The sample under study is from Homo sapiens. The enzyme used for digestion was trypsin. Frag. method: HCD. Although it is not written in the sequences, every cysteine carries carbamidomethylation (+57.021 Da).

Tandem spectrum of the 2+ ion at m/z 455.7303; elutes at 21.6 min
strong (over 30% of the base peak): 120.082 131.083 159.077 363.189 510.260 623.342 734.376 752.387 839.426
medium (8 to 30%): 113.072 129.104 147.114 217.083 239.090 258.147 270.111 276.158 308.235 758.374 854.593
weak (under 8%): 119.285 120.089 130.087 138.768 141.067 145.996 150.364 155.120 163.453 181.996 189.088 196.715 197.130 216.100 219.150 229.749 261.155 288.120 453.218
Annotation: 147.114 y1 +K; 276.158 y2 +E; 363.189 y3 +S; 510.260 y4 +F; 623.342 y5 +L; 752.387 y6 +Q[Deamidated]; 839.426 y7 +S; 159.077 b2 +AS; 288.120 b3 +Q[Deamidated]; 129.104 y1-H2O; 130.087 y1-NH3; 258.147 y2-H2O; 734.376 y6-H2O; 141.067 b2-H2O; 270.111 b3-H2O; 131.083 a2; 189.088 int. SQ[Deamidated]-CO; 217.083 int. SQ[Deamidated]; 120.082 imm. F
Matches: {"ASQ[Deamidated]LFSEK": "90%"}
Molecular formula: C40H63N9O15 | Matched intensity: 81% | Protein match: Endophilin-A3 (SH3GL3, Q99963) | Protein's organism: Homo sapiens